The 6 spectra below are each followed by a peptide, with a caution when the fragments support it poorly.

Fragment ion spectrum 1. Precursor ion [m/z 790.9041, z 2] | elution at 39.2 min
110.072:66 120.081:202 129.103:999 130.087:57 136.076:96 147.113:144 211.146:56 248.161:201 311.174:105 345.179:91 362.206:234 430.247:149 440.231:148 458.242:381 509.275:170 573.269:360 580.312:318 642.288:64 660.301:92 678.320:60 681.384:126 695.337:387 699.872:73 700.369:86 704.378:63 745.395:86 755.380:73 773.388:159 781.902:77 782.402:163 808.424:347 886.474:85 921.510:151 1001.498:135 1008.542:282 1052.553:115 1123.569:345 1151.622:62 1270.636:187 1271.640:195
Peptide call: (-17.03)-QAKFDSLIDAFNTK, 0.99
Mods: cyclisation to pyroglutamate on the N-terminus
Elemental formula: C72H109N17O23
Bonds covered: 12 of 13
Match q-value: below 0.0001
Assigned peaks: 120.081 imm F | 129.103 y_1-H2O | 130.087 y_1-NH3 | 147.113 y_1 | 248.161 y_2 | 311.174 b_3 | 345.179 y_3-NH3 | 362.206 y_3 | 430.247 a_4 | 440.231 b_4-H2O | 458.242 b_4 | 509.275 y_4 | 573.269 b_5 | 580.312 y_5 | 642.288 b_6-H2O | 660.301 b_6 | 695.337 y_6 | 699.872 y_12 2+ | 700.369 y_12 2+ iso1 | 745.395 a_7 | 755.380 b_7-H2O | 773.388 b_7 | 781.902 p-H2O 2+ | 808.424 y_7 | 886.474 b_8 | 921.510 y_8 | 1001.498 b_9 | 1008.542 y_9 | 1123.569 y_10 | 1270.636 y_11 | 1271.640 y_11 iso1

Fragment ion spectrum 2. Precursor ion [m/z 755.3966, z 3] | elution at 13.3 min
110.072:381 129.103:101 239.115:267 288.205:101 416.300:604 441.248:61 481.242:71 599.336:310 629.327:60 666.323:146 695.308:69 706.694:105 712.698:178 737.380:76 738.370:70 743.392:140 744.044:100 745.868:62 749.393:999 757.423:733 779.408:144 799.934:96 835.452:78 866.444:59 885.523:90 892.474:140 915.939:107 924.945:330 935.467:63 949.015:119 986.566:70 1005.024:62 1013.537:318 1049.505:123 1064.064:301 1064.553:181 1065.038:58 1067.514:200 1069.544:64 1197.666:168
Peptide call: HTELNALSSNPNTKPEDIRK, 0.99
Mods: none
Elemental formula: C95H158N30O34
Bonds covered: 13 of 19
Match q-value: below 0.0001
Assigned peaks: 110.072 imm H | 129.103 y_1-H2O | 239.115 b_2 | 416.300 y_3 | 441.248 int. PNTK | 481.242 b_4 | 599.336 y_10 2+ | 666.323 b_6 | 743.392 y_13 2+ | 745.868 b_14-NH3 2+ | 749.393 p-H2O 3+ | 757.423 y_6 | 779.408 b_7 | 799.934 y_14 2+ | 835.452 y_15 2+ | 866.444 b_8 | 885.523 y_7 | 892.474 y_16 2+ | 915.939 b_17-H2O 2+ | 924.945 b_17 2+ | 935.467 b_9-H2O | 949.015 y_17 2+ | 986.566 y_8 | 1005.024 y_18-NH3 2+ | 1013.537 y_18 2+ | 1049.505 b_10-H2O | 1064.064 y_19 2+ | 1067.514 b_10 | 1197.666 y_10

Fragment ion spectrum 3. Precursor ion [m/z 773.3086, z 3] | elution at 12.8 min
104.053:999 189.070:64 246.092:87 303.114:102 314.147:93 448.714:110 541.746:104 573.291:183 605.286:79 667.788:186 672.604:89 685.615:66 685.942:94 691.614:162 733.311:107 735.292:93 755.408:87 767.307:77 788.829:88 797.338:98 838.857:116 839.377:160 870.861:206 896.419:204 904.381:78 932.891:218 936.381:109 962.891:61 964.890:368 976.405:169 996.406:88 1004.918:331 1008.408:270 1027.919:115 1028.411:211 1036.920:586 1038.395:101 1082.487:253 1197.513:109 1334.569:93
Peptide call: GGMGSGMM(+15.99)QMHDGEGPHRGQNM, 0.95
Mods: oxidation on M8
Elemental formula: C88H140N32O32S5
Bonds covered: 14 of 21
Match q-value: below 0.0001
Assigned peaks: 104.053 imm M | 189.070 int. GM | 246.092 b_3 | 303.114 b_4 | 448.714 y_8 2+ | 541.746 y_10 2+ | 605.286 y_5 | 667.788 y_12 2+ | 691.614 y_19 3+ | 733.311 y_13 2+ | 735.292 y_20 3+ | 767.307 p-H2O 3+ | 788.829 y_14-NH3 2+ | 797.338 y_14 2+ | 838.857 y_15-CH4SO 2+ | 870.861 y_15 2+ | 896.419 y_8 | 904.381 y_16-CH4SO 2+ | 932.891 y_17-CH4SO 2+ | 936.381 y_16 2+ | 964.890 y_17 2+ | 976.405 y_18-CH4SO 2+ | 1004.918 y_19-CH4SO 2+ | 1008.408 y_18 2+ | 1027.919 b_20 2+ | 1028.411 y_19-NH3 2+ | 1036.920 y_19 2+ | 1082.487 y_10 | 1197.513 y_11 | 1334.569 y_12

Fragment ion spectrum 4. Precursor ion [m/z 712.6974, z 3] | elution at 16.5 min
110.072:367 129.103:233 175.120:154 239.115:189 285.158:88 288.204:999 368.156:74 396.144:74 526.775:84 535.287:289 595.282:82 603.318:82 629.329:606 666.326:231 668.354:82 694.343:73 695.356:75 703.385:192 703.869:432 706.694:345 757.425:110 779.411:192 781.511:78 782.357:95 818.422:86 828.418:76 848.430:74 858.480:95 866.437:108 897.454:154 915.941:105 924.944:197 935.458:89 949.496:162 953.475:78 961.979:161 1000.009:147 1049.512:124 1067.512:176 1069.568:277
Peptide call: HTELNALSSNPNTKPEDIR, 0.99
Mods: none
Elemental formula: C89H146N28O33
Bonds covered: 15 of 18
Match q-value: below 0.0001
Assigned peaks: 110.072 imm H | 175.120 y_1 | 239.115 b_2 | 288.204 y_2 | 368.156 b_3 | 526.775 y_9-NH3 2+ | 535.287 y_9 2+ | 595.282 b_5 | 629.329 y_5 | 666.326 b_6 | 706.694 p-H2O 3+ | 757.425 y_6 | 779.411 b_7 | 828.418 y_15 2+ | 848.430 b_8-H2O | 858.480 y_7 | 866.437 b_8 | 915.941 b_17-H2O 2+ | 924.944 b_17 2+ | 935.458 b_9-H2O | 949.496 y_17 2+ | 953.475 b_9 | 1000.009 y_18 2+ | 1049.512 b_10-H2O | 1067.512 b_10 | 1069.568 y_9

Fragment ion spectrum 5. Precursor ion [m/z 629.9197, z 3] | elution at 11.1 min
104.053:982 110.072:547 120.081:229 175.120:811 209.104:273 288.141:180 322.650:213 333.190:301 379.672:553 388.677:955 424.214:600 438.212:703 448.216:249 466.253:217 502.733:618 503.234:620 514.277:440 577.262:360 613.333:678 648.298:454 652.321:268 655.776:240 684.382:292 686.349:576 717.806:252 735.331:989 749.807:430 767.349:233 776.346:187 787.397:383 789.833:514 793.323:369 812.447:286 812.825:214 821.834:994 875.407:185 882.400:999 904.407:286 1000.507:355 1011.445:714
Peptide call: GGMGSGMMQM(+15.99)HDGEGPHR, 0.55; or GGMGSGMM(+15.99)QMHDGEGPHR, 0.45
Localization is not certain.
Assigned peaks for the leading candidate: 104.053 imm M | 110.072 imm H | 175.120 y_1 | 466.253 y_4 | 652.321 y_6 | 655.776 y_11 2+ | 717.806 y_13-CH4SO 2+ | 749.807 y_13 2+ | 767.349 y_7 | 789.833 y_15-CH4SO 2+ | 793.323 y_14 2+ | 812.825 y_15-H2O 2+ | 821.834 y_15 2+ | 904.407 y_8
Probably mixed in: HAAGHTSNVEFSAEDASR/3 at m/z 629.28, with 209.104 b_2 | 333.190 y_3 | 448.216 y_4 | 577.262 y_5 | 648.298 y_6 | 735.331 y_7 | 776.346 b_8 | 882.400 y_8 | 1011.445 y_9

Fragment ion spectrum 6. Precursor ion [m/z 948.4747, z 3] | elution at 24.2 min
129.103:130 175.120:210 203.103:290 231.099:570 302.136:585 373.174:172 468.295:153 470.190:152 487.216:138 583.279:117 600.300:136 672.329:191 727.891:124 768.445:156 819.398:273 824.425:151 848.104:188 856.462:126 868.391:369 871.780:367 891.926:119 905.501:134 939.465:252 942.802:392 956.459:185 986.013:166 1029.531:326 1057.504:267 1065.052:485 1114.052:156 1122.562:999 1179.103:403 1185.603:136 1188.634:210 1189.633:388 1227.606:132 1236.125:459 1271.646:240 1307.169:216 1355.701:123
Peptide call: TEAANLDASMQKEVGIKTHFATMGHR, 0.99
Mods: none
Elemental formula: C120H195N37O39S2
Bonds covered: 17 of 25
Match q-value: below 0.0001
Assigned peaks: 175.120 y_1 | 203.103 a_2 | 231.099 b_2 | 302.136 b_3 | 373.174 b_4 | 470.190 b_5-NH3 | 487.216 b_5 | 583.279 b_6-NH3 | 600.300 b_6 | 672.329 y_6 | 727.891 y_13 2+ | 819.398 y_7 | 848.104 y_23 3+ | 856.462 y_15 2+ | 871.780 y_24 3+ | 942.802 p-NH3 3+ | 956.459 y_8 | 986.013 y_17 2+ | 1029.531 y_18 2+ | 1057.504 y_9 | 1065.052 y_19 2+ | 1114.052 y_20-NH3 2+ | 1122.562 y_20 2+ | 1179.103 y_21 2+ | 1185.603 y_10 | 1227.606 y_22-NH3 2+ | 1236.125 y_22 2+ | 1271.646 y_23 2+ | 1307.169 y_24 2+ | 1355.701 y_12
Probably mixed in: IGYEDEPWHATQPVPR/2 at m/z 947.96, with 468.295 y_4 | 768.445 y_7 | 905.501 y_8 | 1188.634 y_10

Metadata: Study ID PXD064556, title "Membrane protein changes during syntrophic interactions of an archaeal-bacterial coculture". The study covers Nitratidesulfovibrio vulgaris str. Hildenborough and Methanococcus maripaludis S2. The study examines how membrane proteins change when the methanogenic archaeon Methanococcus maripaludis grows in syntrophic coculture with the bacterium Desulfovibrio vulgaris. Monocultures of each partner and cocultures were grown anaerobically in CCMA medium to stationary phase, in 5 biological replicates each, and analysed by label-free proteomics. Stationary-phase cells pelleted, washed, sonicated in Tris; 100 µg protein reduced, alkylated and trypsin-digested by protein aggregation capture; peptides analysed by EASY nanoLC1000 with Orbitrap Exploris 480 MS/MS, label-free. The sample: material: whole cells; medium: CCMA medium, anaerobic, 37 °C; time: stationary phase. Protease used: trypsin. Recorded with HCD fragmentation (instrument: Orbitrap Exploris 480).